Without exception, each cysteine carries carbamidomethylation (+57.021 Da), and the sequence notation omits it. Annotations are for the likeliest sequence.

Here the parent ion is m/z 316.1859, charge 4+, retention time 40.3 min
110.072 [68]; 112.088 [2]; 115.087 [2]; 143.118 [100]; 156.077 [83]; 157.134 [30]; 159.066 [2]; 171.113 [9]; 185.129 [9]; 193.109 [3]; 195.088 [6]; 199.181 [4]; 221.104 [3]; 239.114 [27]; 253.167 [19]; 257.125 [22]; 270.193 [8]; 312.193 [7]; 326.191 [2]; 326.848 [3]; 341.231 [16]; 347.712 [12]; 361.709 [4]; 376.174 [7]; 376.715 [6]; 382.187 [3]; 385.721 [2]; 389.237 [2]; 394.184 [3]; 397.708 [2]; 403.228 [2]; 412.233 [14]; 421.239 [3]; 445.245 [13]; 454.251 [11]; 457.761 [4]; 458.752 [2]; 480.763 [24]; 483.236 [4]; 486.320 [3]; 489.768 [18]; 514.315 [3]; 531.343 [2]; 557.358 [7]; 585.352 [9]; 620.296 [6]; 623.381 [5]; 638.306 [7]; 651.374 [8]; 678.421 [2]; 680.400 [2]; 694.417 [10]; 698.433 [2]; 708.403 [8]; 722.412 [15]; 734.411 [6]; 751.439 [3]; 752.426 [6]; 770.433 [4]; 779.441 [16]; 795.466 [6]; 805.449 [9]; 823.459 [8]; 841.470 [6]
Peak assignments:
mz,ion
156.077,y1 +H
257.125,y2 +T
394.184,y3 +H
638.306,y5 +PF
397.708,y6^2 +R
454.251,y7^2 +L
489.768,y8^2 +A
326.848,y8^3
171.113,b2 +GL
239.114,y2-H2O
376.174,y3-H2O
620.296,y5-H2O
445.245,y7-H2O^2
480.763,y8-H2O^2
143.118,a2
157.134,internal LA-CO
185.129,internal LA
270.193,internal LR
341.231,internal ALR
382.187,internal PFH
483.236,internal PFHT
514.315,internal LRPF
110.072,imm. H
112.088,imm. R-NH3
Assignment: GLLALRPFHTH
Conf.: 99%
Modified residues: none | Elemental formula: C59H92N18O13 | Calculated mass: 1260.7091 Da | Precursor mass error: +4.2 ppm | Intensity explained: 67% | Bonds covered: 8 of 10 | Protein match: Phosphoethanolamine/phosphocholine phosphatase (PHOSPHO1, Q8TCT1) | Organism: Homo sapiens | Residues whose order the peaks leave open: G1-L2, P7-F8

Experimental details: The sample was obtained from Homo sapiens. Tandem mass spectra were obtained by HCD.